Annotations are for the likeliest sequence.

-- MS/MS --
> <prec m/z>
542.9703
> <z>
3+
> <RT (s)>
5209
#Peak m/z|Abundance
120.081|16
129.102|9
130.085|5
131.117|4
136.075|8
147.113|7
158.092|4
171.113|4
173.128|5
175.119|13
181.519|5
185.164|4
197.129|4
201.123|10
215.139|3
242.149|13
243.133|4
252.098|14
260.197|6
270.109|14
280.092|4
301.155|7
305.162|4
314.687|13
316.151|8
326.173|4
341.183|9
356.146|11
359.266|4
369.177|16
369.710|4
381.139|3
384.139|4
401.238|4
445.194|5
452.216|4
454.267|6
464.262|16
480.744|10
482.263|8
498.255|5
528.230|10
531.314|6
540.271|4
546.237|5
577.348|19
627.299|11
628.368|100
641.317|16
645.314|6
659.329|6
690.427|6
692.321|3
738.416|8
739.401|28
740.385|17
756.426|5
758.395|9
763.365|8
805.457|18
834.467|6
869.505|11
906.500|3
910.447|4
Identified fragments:
y1	147.113
y2	260.197
y3	359.266
y5	531.314
y6	628.368
y6^2	314.687
y7	756.426
y8	869.505
b2	201.123
b3	316.151
b6	659.329
b7	758.395
y1-18	129.102
y1-17	130.085
y7-18	738.416
y7-17	739.401
y7-18^2	369.710
b5-18	540.271
b6-18	641.317
b7-18	740.385
a2	173.128
IE-28 internal	215.139
LQ internal	242.149
IE internal	243.133
PGD internal	270.109
PGDV internal	369.177
SDIE internal	445.194
PGDVL internal	482.263
Best hit: ISDIETVLQPGDVLK (0.99)
Modified residues: none | Elemental formula: C72H123N17O25 | Monoisotopic mass: 1625.8876 Da | Mass error: +0.9 ppm | Explained intensity: 57% | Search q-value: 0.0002 | From protein: Small ribosomal subunit protein bS1c (KIW84_014467, A0A9D5BN94) | Residues: 294-308 | Species: Pisum sativum | Measured neutral mass: 1625.889 Da

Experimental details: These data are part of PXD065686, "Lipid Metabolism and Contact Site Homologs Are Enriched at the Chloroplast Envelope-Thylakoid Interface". Sample organism: Lathyrus oleraceus. Recorded for this sample: material: chloroplast membrane fraction; extract: sucrose gradient membrane fraction, in-gel tryptic digest. Proteolytic enzyme: trypsin. The experiment used Orbitrap Eclipse as its mass spectrometer.